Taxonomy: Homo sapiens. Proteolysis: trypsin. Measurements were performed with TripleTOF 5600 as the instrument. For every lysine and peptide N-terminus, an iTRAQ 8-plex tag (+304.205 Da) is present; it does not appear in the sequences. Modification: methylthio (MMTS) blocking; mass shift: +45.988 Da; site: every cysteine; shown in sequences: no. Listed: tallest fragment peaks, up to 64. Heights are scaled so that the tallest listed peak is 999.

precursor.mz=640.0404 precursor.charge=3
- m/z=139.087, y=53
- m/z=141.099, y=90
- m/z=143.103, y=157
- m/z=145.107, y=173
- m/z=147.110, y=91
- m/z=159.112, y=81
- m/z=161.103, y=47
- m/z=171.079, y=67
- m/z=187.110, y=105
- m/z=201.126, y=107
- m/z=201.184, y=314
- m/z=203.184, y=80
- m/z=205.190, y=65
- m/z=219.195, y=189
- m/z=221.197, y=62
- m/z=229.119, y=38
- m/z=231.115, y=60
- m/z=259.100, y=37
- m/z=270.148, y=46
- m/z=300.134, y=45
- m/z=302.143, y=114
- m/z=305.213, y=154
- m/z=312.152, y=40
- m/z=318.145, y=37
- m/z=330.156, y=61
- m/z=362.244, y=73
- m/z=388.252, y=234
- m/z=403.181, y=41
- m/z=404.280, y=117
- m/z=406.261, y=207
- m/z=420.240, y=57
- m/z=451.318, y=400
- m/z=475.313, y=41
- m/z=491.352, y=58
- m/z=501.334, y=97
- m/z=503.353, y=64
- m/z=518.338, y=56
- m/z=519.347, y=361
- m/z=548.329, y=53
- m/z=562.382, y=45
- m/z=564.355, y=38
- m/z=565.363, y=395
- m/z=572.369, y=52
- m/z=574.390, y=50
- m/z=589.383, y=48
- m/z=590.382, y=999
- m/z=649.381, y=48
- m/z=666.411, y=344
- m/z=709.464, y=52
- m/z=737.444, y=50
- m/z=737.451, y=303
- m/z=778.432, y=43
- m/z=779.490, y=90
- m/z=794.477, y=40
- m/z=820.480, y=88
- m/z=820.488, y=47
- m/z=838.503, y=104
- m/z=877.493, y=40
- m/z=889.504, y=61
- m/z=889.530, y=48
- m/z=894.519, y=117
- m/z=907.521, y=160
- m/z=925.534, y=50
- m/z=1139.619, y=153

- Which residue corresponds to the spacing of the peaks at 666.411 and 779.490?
  The interval measures 113.079 and matches leucine or isoleucine (L/I), residue mass 113.084.

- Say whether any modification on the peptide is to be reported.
  No, nothing to report.

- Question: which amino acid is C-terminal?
  That is lysine (K).

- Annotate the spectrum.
  y1+ +K (451.32); y2+ +N (565.36); y3+ +T (666.41); y4+ +L (779.49); y5+ +D (894.52); b1+ +T (406.26); b2+ +L (519.35); b3+ +A (590.38); b4+ +F (737.45); b5+ +T (838.50); b6+ +S (925.53); b8+ +VD (1139.62); y2-NH3+ (548.33); y3-NH3+ (649.38); y5-NH3+ (877.49); b2-H2O+ (501.33); b3-H2O+ (572.37); b5-H2O+ (820.49); b6-H2O+ (907.52); a2+ (491.35); a3+ (562.38); internal SV-CO (159.11); internal SV (187.11); internal DL (229.12); internal TSVD (403.18); tag ion (305.21)

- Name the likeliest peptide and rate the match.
  * TLAFTSVDLTNK (99%)

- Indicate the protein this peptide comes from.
  Acyl-coenzyme A thioesterase 13 (ACOT13, Q9NPJ3), residues 112 to 123.

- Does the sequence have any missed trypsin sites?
  No missed cleavages.

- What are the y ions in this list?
  y1, y2, y3, y4 and y5.

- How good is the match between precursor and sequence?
  The calculated m/z equals 640.0417; accordingly, the error equals -2.0 ppm.